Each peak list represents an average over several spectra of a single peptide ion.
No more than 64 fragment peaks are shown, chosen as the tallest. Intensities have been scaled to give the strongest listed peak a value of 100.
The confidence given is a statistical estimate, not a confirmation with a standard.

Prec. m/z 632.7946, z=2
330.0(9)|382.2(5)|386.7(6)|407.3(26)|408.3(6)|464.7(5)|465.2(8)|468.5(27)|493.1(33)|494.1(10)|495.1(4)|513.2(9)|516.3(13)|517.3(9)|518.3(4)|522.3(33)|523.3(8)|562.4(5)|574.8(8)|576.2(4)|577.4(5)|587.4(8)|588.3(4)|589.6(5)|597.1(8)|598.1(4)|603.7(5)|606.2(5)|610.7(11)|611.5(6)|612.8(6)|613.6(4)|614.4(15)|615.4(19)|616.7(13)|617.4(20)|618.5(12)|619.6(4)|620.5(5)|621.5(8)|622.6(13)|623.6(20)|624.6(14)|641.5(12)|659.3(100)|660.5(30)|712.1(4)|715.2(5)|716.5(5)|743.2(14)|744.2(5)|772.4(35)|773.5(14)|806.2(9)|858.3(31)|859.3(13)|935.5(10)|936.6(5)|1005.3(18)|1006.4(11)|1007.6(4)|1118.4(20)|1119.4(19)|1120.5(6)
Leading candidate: C[Pyro-carbamidomethyl]WYIHDFLK - 99%
PTMs: cyclised carbamidomethylation on C1 | Intensity explained: 57% | Bond coverage: 7 of 8 | From protein: Ubiquitin-fold modifier-conjugating enzyme 1 (Ufc1, Q6BBI8) | Protein positions: 69-77 | Species: Rattus norvegicus
Marked peaks: 659.3: y5 | 772.4: y6 | 522.3: y4 | 493.1: b3 | 858.3: b6 | 468.5: y7++ | 407.3: y3 | 623.6: prec-H2O++ | 1118.4: b8 | 1005.3: b7 | 743.2: b5 | 773.5: y6 M+1 | 859.3: b6 M+1 | 1006.4: b7 M+1 | 935.5: y7 | 494.1: b3 M+1 | 330.0: b2 | 523.3: y4 M+1 | 465.2: a3 | 408.3: y3 M+1 | 386.7: y6++ | 744.2: b5 M+1 | 606.2: b4 | 936.6: y7 M+1

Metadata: Taxon: Rattus norvegicus. Which fragmentation method? CID. Fragment masses are of low resolution, good to about 0.5 m/z.